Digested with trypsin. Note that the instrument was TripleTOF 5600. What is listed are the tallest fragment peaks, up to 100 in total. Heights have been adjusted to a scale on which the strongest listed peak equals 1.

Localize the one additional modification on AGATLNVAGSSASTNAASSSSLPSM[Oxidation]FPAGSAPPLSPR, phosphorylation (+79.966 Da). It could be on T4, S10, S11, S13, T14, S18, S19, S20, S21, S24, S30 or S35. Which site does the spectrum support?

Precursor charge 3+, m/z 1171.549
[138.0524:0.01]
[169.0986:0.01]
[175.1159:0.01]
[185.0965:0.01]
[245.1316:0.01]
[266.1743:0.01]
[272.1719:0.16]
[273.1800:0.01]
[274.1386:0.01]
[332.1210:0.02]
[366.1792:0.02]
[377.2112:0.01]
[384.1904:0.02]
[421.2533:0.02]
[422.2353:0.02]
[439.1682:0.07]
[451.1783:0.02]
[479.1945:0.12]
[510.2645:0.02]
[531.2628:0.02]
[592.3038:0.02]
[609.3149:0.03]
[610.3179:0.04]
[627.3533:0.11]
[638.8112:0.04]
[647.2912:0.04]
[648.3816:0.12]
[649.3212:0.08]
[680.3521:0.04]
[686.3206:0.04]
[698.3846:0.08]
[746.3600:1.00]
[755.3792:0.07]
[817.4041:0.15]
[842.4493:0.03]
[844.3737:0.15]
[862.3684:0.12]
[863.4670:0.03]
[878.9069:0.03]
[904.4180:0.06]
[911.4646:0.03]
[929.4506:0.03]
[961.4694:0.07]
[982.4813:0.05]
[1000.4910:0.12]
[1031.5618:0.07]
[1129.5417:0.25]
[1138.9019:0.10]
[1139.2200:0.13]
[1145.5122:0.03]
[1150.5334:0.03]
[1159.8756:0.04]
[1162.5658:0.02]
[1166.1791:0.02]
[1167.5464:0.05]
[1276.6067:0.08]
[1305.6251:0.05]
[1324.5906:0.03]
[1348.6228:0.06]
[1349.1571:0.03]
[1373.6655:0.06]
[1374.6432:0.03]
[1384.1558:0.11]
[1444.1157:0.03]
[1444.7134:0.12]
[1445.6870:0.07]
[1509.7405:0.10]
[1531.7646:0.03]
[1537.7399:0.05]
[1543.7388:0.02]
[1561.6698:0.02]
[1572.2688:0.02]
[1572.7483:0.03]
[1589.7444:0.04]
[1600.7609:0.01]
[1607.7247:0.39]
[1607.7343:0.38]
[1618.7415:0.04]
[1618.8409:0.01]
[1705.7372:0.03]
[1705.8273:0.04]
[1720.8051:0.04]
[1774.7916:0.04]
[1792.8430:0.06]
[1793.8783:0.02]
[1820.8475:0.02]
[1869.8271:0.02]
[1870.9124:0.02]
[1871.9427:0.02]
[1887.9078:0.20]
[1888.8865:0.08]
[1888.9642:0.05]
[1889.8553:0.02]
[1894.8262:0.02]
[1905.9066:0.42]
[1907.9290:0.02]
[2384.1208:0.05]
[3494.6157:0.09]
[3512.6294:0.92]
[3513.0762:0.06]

The location is S35: AGATLNVAGSSASTNAASSSSLPSM[Oxidation]FPAGSAPPLS[Phospho]PR. The signal assigned to y3 at 439.1682, y6 at 746.3600 and y7 at 817.4041 is compatible with S35 and not with S30. ion(s): y6 at 746.3600, y7 at 817.4041 and y11 at 1129.5417 | fits: S35 | does not fit: S24. Checked against y6 at 746.3600, y15 at 1607.7247 and b22 at 1905.9066: S35 fits, no fit for S21.

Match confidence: 99%
Fragment annotation:
175.1159,y1
272.1719,y2
439.1682,y3
746.3600,y6
817.4041,y7
904.4180,y8
961.4694,y9
1129.5417,y11
1276.6067,y12
638.8112,y12++
1607.7247,y15
1720.8051,y16
627.3533,b7
698.3846,b8
842.4493,b10
929.4506,b11
1000.4910,b12
1373.6655,b16
1444.7134,b17
1531.7646,b18
1618.7415,b19
1705.8273,b20
1792.8430,b21
1905.9066,b22
2384.1208,b26
648.3816,y6-H3PO4
863.4670,y9-H3PO4
1031.5618,y11-H3PO4
1509.7405,y15-H3PO4
1543.7388,y15-CH4SO
1589.7444,y15-H2O
755.3792,y15-H3PO4++
510.2645,b6-H2O
610.3179,b7-NH3
911.4646,b11-H2O
982.4813,b12-H2O
1600.7609,b19-H2O
1774.7916,b21-H2O
1887.9078,b22-H2O
1888.8865,b22-NH3
1138.9019,precursor-H3PO4+++
3512.6294,precursor
169.0986,internal PA
384.1904,internal PAGSA
479.1945,internal PSM[Oxidation]F